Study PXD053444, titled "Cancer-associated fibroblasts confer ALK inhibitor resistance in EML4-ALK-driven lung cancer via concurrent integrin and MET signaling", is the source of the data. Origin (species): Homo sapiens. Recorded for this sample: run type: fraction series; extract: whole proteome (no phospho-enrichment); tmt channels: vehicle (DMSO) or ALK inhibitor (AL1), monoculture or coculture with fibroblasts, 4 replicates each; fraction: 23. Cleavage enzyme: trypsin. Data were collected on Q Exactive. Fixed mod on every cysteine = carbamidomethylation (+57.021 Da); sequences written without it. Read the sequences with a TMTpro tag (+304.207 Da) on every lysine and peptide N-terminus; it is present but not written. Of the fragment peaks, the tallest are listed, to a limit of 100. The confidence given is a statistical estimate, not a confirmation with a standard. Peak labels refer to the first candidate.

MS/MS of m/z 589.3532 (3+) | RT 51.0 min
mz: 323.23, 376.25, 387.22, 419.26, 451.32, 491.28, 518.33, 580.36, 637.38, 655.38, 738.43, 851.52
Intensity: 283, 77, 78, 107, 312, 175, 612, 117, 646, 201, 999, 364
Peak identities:
451.32 → y1
580.36 → y2
637.38 → y3
738.43 → y4
851.52 → y5
419.26 → b1
518.33 → b2
655.38 → b3
491.28 → y6-17^2
Top candidate: NVHLFITGEK
Assignment confidence: confident
Theoretical neutral mass: 1765.0384 Da
Intensity explained: 89%
Bond coverage: 8 of 9
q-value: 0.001
Source protein: U3 small nucleolar RNA-associated protein 25 homolog (UTP25, Q68CQ4)
Observed mass: 1765.038 Da
Stretches of unproven order: L4-F5